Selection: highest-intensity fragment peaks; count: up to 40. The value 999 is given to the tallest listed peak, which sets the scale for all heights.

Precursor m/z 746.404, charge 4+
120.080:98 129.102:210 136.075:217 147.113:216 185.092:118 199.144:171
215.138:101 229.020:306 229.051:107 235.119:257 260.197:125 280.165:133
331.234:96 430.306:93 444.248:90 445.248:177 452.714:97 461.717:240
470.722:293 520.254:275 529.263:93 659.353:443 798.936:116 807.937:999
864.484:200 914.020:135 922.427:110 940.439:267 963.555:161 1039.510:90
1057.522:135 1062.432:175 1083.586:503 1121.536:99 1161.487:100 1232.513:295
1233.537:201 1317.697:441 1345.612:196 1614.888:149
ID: QEINSPTSTVVVIPSIPHPSLNHGFLAK [strong]
Calculated mass: 2981.5975 Da
Intensity explained: 58%
Species: Homo sapiens
Order taken from the database: Q1-V10, P14-I16, P17-H18, P19-F25, L26-A27
Peak assignments:
120.080:98(Imm-F) 129.102:210(y(1)-H2O) 136.075:217(n/a) 147.113:216(y(1)) 185.092:118(int(SP)) 199.144:171(int(VV))
215.138:101(n/a) 229.020:306(n/a) 229.051:107(n/a) 235.119:257(int(PH)) 260.197:125(n/a) 280.165:133(n/a)
331.234:96(y(3)) 430.306:93(n/a) 444.248:90(n/a) 445.248:177(n/a) 452.714:97(n/a) 461.717:240(n/a)
470.722:293(n/a) 520.254:275(n/a) 529.263:93(n/a) 659.353:443(y(12)(2+)) 798.936:116(y(15)-H2O(2+)) 807.937:999(y(15)(2+))
864.484:200(y(16)(2+)) 914.020:135(y(17)(2+)) 922.427:110(n/a) 940.439:267(b(9)-H2O) 963.555:161(y(18)(2+)) 1039.510:90(b(10)-H2O)
1057.522:135(b(10)) 1062.432:175(n/a) 1083.586:503(y(10)) 1121.536:99(n/a) 1161.487:100(n/a) 1232.513:295(n/a)
1233.537:201(n/a) 1317.697:441(y(12)) 1345.612:196(n/a) 1614.888:149(y(15))

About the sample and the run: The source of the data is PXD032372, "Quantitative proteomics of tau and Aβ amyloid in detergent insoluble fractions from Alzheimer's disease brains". In terms of species, the sample is from Homo sapiens. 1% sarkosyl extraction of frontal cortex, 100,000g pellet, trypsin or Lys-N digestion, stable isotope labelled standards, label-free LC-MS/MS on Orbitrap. Sample conditions: material: frontal cortex; clinical group: Alzheimer's disease. The sample was digested using trypsin. Spectra were recorded on Orbitrap Eclipse using HCD fragmentation.